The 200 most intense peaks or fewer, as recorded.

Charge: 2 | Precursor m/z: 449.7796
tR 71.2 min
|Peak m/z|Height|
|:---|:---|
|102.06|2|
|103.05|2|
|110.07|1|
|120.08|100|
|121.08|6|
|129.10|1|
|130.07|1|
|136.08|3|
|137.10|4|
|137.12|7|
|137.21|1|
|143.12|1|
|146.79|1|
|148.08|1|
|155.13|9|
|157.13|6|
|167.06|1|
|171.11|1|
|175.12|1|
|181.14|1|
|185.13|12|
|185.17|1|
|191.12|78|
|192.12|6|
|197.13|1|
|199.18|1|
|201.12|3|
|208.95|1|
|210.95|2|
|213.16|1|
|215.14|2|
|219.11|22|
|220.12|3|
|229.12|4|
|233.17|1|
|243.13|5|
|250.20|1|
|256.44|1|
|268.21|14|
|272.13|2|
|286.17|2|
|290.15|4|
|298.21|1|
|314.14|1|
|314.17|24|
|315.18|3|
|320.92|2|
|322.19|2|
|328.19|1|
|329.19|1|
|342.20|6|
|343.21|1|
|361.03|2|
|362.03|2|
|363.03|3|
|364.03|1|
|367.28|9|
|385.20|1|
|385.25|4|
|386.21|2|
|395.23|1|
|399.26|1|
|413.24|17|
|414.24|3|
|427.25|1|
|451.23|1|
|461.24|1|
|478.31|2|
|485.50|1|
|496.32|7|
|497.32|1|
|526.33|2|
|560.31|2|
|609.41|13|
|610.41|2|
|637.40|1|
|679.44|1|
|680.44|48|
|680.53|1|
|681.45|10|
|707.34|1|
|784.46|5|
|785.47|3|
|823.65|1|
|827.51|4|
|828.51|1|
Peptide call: AFALEVIK(+8)
Confidence in the match: 0.99
Mods: a heavy SILAC label on K8
Elemental formula: C37[13C]6H71N7[15N]2O11
Intensity explained: 85%
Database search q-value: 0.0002
Order not shown by the fragments: none
Fragment annotation: 120.08 imm F | 191.12 a_2 | 680.44 y_6 | 314.17 internal ALE | 219.11 b_2 | 413.24 internal ALEV | 268.21 y_2 | 609.41 y_5 | 185.13 internal AL | 681.45 y_6 iso1 | 155.13 y_1 | 367.28 y_3 | 496.32 y_4 | 137.12 y_1-H2O | 342.20 internal LEV | 192.12 a_2 iso1 | 121.08 imm F iso1 | 157.13 internal AL-CO | 243.13 internal LE | 827.51 y_7 | 290.15 b_3 | 229.12 internal EV | 414.24 internal ALEV iso1 | 220.12 b_2 iso1 | 315.18 internal ALE iso1 | 201.12 internal EV-CO | 610.41 y_5 iso1 | 102.06 imm E | 215.14 internal LE-CO | 478.31 y_4-H2O | 828.51 y_7 iso1 | 185.17 internal VI-CO | 250.20 y_2-H2O | 497.32 y_4 iso1 | 343.21 internal LEV iso1 | 461.24 internal FALE | 213.16 internal VI

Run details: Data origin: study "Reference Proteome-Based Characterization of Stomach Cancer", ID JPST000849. Sampled organism(s): Homo sapiens. The sample: strain: SNU-16; material: cells; health: stomach cancer; fraction: fraction 6. Digestion enzyme: trypsin. These are HCD spectra acquired on Q Exactive.